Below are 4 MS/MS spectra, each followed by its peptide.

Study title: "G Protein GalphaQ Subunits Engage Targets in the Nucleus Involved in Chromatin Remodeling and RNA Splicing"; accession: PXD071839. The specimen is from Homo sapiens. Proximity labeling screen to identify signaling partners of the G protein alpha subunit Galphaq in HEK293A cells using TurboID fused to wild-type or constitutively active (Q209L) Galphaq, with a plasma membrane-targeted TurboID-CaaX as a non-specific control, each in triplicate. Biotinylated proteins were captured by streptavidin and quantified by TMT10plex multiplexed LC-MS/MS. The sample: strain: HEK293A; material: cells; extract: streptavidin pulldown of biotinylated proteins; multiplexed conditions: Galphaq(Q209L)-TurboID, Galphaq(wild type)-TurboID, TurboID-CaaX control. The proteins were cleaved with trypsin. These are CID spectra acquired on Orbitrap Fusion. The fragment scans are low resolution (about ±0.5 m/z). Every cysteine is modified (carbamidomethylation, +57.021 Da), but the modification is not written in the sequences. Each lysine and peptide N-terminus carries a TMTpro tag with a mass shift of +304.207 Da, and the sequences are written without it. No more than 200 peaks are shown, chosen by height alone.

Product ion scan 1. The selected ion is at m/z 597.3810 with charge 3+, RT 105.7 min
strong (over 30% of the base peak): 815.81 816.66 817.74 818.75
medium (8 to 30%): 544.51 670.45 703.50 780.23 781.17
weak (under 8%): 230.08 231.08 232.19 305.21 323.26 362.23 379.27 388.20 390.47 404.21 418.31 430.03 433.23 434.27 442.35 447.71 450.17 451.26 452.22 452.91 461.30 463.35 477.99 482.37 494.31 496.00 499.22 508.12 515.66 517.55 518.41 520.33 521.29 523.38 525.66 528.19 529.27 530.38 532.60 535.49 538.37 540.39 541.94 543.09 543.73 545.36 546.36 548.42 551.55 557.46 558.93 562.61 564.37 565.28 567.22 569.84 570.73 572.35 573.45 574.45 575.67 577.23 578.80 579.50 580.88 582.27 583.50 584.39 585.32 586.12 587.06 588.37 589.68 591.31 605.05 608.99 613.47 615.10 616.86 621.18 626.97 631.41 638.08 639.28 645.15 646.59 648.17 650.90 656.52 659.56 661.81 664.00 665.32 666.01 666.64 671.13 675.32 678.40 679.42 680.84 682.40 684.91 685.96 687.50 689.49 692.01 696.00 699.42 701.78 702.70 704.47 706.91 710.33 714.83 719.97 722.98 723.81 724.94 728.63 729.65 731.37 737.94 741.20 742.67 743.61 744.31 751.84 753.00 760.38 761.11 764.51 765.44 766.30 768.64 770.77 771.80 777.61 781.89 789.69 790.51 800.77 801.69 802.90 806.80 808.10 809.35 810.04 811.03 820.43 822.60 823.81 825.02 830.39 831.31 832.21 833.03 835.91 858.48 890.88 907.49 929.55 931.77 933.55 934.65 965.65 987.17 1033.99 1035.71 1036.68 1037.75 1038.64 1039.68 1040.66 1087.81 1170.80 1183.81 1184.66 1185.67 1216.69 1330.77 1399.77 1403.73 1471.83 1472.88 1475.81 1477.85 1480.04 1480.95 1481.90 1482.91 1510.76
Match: GVLEGFKK [0.90]
Elemental formula: C65[13C]21H143N13[15N]6O20 | Monoisotopic mass: 1789.1283 Da
Fragment annotation: y1+ (451.26), y2++ (442.35), y4++ (544.51), y5++ (608.99), y6++ (665.32), y7++ (714.83), b2+ (461.30), b3+ (574.45), b4+ (703.50), b7++ (670.45), y1+ isotope (452.22), b4+ isotope (704.47)

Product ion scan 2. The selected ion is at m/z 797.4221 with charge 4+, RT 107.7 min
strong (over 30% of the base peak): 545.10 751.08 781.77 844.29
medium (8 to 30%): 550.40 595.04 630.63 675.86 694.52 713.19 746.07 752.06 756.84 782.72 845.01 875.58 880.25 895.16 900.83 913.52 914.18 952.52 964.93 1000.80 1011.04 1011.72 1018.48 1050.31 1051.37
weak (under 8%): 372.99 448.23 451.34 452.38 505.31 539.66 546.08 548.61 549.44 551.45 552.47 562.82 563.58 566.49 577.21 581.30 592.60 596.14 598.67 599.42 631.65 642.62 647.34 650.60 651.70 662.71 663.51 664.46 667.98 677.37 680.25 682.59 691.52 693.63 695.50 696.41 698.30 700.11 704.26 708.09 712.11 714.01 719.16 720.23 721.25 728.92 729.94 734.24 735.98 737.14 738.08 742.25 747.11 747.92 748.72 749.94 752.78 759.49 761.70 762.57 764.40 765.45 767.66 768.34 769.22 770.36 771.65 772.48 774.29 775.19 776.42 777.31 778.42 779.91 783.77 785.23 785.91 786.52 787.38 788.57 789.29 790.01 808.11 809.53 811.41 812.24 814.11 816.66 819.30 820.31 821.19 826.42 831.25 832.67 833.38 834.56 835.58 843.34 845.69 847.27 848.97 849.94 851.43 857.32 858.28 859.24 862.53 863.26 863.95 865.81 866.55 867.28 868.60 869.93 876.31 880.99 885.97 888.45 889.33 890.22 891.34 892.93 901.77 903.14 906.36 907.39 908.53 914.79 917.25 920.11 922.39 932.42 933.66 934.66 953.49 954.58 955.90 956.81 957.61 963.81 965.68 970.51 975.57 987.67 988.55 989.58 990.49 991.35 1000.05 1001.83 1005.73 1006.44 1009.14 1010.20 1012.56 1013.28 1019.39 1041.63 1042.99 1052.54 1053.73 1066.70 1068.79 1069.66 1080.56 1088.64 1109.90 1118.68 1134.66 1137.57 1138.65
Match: M(+15.99)EGGGAEVHAQLPSLEGDLRGPDVK [0.99]
Elemental formula: C124[13C]14H226N34[15N]4O45S | Monoisotopic mass: 3185.6636 Da
Fragment annotation: y2+ (550.40), y6+ (975.57), y7++ (545.10), y13++ (844.29), y14++ (900.83), y15++ (964.93), b7+ (952.52), b8+ (1051.37), b11++ (694.52), b12++ (751.08), b18++ (1050.31), b10++ or y9++ (630.63), y2+ isotope (551.45), b7+ isotope (953.49), b8+ isotope (1052.54)

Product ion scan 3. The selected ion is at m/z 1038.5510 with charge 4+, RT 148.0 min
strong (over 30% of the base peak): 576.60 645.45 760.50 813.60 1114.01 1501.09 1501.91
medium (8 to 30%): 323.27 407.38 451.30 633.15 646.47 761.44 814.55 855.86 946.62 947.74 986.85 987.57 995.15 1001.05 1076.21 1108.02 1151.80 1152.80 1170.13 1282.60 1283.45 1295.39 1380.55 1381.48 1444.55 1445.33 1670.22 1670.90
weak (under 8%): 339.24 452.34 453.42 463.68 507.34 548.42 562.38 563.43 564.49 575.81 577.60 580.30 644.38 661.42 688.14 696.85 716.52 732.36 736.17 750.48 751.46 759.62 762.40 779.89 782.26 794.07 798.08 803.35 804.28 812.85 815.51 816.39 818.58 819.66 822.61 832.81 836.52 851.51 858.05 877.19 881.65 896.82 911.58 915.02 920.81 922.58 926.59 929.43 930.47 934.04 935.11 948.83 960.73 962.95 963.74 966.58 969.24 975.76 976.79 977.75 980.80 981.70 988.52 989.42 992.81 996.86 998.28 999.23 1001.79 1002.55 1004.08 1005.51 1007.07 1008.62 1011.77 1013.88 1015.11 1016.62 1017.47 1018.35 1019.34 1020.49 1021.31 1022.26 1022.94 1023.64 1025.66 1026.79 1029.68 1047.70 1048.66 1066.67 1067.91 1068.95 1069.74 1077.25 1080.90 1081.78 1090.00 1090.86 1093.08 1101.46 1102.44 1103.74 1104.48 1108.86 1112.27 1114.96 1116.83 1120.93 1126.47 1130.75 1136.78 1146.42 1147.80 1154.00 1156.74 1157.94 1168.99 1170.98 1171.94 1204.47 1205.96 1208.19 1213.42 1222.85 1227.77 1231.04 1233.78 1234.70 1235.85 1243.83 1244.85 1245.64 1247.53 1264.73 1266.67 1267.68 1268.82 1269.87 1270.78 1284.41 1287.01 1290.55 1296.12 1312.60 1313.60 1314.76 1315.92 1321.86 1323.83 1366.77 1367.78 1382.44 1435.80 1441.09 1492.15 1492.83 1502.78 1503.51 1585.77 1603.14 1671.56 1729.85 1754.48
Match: AGEVVPPAMYQFSQYVCQQTGLQIPQLPAPPK [0.90]
Elemental formula: C177[13C]14H298N42[15N]4O52S2 | Monoisotopic mass: 4150.1881 Da
Fragment annotation: y1+ (451.30), y2+ (548.42), y3+ (645.45), y3++ (323.27), y4+ (716.52), y5+ (813.60), y5++ (407.38), y8+ (1151.80), y8++ (576.60), y9++ (633.15), b3+ (562.38), b4+ (661.42), b5+ (760.50), b8+ (1025.66), b9+ (1156.74), b20++ (1295.39), b22++ (1380.55), b23++ (1444.55), b24++ (1501.09), b27++ (1670.22), y3+ isotope (646.47), b5+ isotope (761.44), y5+ isotope (814.55), y8+ isotope (1152.80)

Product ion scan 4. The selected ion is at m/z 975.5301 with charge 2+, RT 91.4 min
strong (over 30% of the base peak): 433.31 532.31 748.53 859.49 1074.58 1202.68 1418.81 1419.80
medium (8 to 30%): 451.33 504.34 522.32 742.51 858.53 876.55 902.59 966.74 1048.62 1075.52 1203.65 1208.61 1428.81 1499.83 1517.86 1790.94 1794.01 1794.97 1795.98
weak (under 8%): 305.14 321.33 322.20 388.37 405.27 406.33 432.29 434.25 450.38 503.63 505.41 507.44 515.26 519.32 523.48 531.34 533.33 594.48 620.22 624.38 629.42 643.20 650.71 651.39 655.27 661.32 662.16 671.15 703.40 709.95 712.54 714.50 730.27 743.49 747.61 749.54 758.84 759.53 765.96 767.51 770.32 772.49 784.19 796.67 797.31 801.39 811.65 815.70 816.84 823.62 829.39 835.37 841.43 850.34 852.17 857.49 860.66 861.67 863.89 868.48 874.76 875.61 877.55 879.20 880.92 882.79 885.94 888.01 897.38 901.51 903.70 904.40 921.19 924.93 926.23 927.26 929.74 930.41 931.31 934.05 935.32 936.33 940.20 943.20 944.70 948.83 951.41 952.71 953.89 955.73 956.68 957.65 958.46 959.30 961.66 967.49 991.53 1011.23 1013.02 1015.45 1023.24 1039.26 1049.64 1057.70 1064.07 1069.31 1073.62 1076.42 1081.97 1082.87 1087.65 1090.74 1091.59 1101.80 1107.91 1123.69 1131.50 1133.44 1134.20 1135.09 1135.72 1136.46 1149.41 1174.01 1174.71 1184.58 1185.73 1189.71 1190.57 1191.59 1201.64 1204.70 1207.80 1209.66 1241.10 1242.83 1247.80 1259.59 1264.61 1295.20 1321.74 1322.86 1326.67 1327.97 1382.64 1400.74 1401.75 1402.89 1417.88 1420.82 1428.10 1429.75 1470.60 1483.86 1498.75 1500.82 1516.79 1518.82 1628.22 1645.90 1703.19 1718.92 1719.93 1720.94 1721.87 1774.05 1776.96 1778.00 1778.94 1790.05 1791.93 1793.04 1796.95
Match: QVPICGDQPEAK [0.99]
Elemental formula: C72[13C]14H142N18[15N]4O26S | Monoisotopic mass: 1949.0537 Da
Fragment annotation: y1+ (451.33), y2+ (522.32), y3+ (651.39), y4+ (748.53), y5+ (876.55), y7+ (1048.62), y8+ (1208.61), y10+ (1418.81), y10++ (709.95), y11+ (1517.86), y11++ (759.53), b1+ (433.31), b2+ (532.31), b3+ (629.42), b4+ (742.51), b5+ (902.59), b7+ (1074.58), b8+ (1202.68), b10+ (1428.81), b11+ (1499.83), y5-H2O+ (858.53), y5-NH3+ (859.49), y8-NH3+ (1191.59), a1+ (405.27), a4+ (714.50), a2+ or y2-H2O+ (504.34), prec-H2O++ (966.74), y2+ isotope (523.48), b2+ isotope (533.33), b4+ isotope (743.49), y4+ isotope (749.54), y5-NH3+ isotope (860.66), y5+ isotope (877.55), b5+ isotope (903.70), y7+ isotope (1049.64), b7+ isotope (1075.52), b8+ isotope (1203.65), y8+ isotope (1209.66), y10+ isotope (1419.80), b10+ isotope (1429.75), y11+ isotope (1518.82)